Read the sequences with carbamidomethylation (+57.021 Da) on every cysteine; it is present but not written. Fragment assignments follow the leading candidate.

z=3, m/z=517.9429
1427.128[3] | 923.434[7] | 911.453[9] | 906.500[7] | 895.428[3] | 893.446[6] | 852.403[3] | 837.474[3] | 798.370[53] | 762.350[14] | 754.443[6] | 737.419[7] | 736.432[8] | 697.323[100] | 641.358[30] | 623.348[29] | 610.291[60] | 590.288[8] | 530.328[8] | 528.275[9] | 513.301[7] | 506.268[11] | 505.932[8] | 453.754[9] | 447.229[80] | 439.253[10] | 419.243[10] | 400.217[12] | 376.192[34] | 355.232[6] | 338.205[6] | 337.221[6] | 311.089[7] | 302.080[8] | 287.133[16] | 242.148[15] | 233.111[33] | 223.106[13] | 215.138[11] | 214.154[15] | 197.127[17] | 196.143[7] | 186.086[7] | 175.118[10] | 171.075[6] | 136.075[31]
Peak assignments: {"Imm-Y": 136.075, "y1": 175.118, "internal-GQ": 186.086, "internal-IT-H2O": 197.127, "a2": 214.154, "internal-IT": 215.138, "b2": 242.148, "internal-TGQ": 287.133, "b3-H2O": 337.221, "b3-NH3": 338.205, "b3": 355.232, "y3": 376.192, "internal-ITGQ": 400.217, "b4-NH3": 439.253, "y4": 447.229, "b5": 513.301, "y11-H2O(2+)": 590.288, "y5": 610.291, "b6-H2O": 623.348, "b6": 641.358, "y6": 697.323, "b7-H2O": 736.432, "b7-NH3": 737.419, "b7": 754.443, "y7": 798.370, "b8-H2O": 837.474, "y8-H2O": 893.446, "y8": 911.453}
Candidates, best first:
  QIITGQLTSYASNR | high, 99%
Mods: none
Molecular formula: C66H110N20O23
Error: +1.0 ppm
Protein match: Binding-protein-dependent transport systems inner membrane component (MSMEI_0625, I7G245)
Organism: Mycolicibacterium smegmatis
Observed mass: 1550.807 Da
Residues whose order the peaks leave open: Q1-I2, T4-G5, S12-N13

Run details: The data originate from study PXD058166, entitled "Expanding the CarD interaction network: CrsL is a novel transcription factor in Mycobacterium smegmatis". Sample from Mycolicibacterium smegmatis. Sample conditions: material: cells; genotype: ApeB-FLAG; treatment: anhydrotetracycline induction; dose: 10 ng/mL anhydrotetracycline; time: stationary phase (24 h); medium: Middlebrook 7H9 with 0.2% glycerol and 0.05% Tween 80; extract: anti-FLAG immunoprecipitation eluate. For digestion, trypsin was used. MS/MS on Orbitrap Fusion Lumos, fragmentation by HCD.